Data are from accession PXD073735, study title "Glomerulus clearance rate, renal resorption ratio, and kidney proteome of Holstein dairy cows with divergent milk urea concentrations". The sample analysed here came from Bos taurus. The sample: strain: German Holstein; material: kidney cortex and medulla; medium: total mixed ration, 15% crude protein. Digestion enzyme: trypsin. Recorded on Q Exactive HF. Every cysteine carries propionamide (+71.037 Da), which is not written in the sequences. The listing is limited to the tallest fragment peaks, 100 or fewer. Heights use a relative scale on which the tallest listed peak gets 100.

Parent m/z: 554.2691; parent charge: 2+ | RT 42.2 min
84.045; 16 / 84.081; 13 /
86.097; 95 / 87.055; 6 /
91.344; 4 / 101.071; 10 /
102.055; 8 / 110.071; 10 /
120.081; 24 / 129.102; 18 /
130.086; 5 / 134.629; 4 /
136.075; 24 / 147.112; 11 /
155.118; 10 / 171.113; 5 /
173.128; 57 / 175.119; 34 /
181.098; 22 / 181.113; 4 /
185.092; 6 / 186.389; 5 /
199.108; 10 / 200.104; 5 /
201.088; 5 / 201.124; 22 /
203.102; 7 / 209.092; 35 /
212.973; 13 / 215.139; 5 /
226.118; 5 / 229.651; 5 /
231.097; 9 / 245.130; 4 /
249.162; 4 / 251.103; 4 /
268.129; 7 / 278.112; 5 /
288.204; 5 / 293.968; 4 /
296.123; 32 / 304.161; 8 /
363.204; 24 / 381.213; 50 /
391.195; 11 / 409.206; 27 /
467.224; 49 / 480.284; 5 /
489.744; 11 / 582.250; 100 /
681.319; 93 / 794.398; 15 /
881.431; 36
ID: EPSLVDYER
Certainty: very strong, 99%
Error: -0.7 ppm
Share of listed intensity explained: 67%
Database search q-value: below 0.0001
Protein match: Cadherin related family member 2 (CDHR2, A0ABI0NJ88)
Location: 515-523
Taxon: Bos taurus
Precursor neutral mass: 1106.524 Da
Order taken from the database: none
Peak identities: 84.045 = immonium E-H2O, 86.097 = immonium L/I, 102.055 = a1, 136.075 = immonium Y, 173.128 = internal SL-CO, 175.119 = y1, 185.092 = internal PS, 199.108 = a2, 201.124 = internal SL, 209.092 = b2-H2O, 296.123 = b3-H2O, 304.161 = y2, 409.206 = b4-H2O, 467.224 = y3, 489.744 = y8++, 582.250 = y4, 681.319 = y5, 794.398 = y6, 881.431 = y7